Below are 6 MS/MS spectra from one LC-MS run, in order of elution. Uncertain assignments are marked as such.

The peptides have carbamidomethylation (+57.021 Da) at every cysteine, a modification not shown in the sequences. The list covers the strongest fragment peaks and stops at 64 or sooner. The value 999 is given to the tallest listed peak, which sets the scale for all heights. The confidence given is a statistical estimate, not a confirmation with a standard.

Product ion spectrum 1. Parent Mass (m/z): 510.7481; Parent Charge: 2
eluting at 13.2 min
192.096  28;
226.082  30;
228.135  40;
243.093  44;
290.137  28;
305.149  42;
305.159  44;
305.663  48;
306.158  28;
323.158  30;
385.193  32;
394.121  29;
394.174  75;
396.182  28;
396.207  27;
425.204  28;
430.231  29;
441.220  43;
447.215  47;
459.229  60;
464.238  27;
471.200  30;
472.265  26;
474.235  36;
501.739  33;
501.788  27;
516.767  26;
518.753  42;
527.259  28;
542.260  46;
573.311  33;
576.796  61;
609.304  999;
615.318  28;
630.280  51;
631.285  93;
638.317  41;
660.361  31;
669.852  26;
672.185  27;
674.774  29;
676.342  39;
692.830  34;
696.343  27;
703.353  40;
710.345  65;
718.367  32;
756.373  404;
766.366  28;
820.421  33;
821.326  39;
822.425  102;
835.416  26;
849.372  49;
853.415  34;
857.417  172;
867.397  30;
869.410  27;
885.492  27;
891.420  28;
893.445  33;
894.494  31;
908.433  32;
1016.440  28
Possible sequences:
  YTFPAEHR: uncertain, 50%
Peak annotations: 441.220 = y3 | 609.304 = y5 | 305.159 = y5^2+ | 756.373 = y6 | 857.417 = y7 | 394.174 = b3-H2O | 501.739 = p-H2O^2+

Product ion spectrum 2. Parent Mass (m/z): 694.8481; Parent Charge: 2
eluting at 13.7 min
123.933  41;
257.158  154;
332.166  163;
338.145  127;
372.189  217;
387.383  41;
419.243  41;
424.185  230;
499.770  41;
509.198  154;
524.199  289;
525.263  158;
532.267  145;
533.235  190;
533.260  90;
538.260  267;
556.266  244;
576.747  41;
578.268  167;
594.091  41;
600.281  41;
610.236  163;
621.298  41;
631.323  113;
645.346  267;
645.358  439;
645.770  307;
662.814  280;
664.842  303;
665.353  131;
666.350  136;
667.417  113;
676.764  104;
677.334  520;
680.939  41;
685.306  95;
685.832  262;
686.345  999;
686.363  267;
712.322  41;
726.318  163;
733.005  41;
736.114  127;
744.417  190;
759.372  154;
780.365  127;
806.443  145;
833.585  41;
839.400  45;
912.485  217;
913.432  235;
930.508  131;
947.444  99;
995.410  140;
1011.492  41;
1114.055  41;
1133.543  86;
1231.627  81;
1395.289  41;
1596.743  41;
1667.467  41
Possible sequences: none found

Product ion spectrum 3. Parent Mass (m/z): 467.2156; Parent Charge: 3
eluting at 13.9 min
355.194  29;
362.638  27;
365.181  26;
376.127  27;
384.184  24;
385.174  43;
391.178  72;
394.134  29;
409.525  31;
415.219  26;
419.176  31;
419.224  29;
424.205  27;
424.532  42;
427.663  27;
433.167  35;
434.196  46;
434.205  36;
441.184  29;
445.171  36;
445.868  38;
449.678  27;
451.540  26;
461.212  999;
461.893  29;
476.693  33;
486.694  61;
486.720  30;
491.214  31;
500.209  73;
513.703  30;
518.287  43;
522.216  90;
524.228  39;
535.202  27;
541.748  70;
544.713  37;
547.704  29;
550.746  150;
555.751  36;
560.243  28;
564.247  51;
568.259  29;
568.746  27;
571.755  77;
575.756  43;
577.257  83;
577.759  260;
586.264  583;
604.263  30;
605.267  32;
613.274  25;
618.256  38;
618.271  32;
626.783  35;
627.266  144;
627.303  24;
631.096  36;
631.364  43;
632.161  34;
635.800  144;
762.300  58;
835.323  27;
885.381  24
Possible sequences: unknown

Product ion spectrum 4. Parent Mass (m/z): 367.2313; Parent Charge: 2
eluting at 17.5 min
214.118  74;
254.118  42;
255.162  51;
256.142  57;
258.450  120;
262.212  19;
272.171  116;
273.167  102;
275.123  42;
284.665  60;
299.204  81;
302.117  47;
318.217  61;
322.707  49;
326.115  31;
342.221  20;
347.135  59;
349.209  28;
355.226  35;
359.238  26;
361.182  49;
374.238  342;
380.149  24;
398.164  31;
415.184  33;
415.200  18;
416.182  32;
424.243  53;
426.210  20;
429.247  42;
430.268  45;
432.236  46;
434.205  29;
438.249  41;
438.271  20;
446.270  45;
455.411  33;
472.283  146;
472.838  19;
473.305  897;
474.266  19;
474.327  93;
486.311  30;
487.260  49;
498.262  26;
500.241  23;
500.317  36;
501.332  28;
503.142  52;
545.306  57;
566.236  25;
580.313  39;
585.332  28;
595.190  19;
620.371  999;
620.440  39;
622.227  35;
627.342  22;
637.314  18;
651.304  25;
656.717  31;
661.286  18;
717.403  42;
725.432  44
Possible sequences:
  IFVGGIK: outside chance, 35%
Peak annotations: 374.238 = y4 | 473.305 = y5 | 620.371 = y6 | 474.266 = b5 | 342.221 = b3-H2O | 214.118 = VGG internal

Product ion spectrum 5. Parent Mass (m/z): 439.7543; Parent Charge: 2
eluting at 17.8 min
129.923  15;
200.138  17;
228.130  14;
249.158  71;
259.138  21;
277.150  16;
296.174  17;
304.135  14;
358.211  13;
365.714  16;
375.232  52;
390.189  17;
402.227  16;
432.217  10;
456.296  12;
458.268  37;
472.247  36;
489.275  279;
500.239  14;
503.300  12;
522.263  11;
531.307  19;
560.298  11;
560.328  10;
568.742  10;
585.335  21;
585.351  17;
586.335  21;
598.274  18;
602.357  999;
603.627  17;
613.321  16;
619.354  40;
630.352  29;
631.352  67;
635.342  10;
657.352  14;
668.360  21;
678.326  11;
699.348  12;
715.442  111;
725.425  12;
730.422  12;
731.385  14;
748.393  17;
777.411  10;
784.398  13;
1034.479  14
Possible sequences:
  YILNVTR: secure, 98%
Peak annotations: 375.232 = y3 | 489.275 = y4 | 602.357 = y5 | 715.442 = y6 | 277.150 = b2 | 259.138 = y2-NH3 | 358.211 = y3-NH3 | 472.247 = y4-NH3 | 585.335 = b5-H2O | 249.158 = a2

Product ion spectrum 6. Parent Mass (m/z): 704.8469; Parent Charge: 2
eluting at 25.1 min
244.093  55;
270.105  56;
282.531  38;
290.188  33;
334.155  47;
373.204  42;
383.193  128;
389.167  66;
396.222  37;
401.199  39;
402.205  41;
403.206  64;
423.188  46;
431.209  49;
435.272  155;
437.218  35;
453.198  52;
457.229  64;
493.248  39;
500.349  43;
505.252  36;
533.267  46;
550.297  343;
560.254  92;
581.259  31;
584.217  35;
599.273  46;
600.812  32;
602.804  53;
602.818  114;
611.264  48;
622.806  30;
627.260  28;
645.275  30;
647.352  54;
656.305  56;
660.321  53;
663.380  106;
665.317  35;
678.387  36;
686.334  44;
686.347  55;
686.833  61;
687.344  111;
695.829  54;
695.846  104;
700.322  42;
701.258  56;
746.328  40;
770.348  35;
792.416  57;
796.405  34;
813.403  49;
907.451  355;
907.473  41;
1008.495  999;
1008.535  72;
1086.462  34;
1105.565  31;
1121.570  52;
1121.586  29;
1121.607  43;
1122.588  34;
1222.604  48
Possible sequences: not identified

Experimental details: Origin (species): Homo sapiens. The sample: strain: HIEC-6; treatment: anti-Golm1 (GP73) antibody pull-down; extract: immunoprecipitation. The protease used was trypsin. Which instrument? Bruker Daltonics timsTOF series.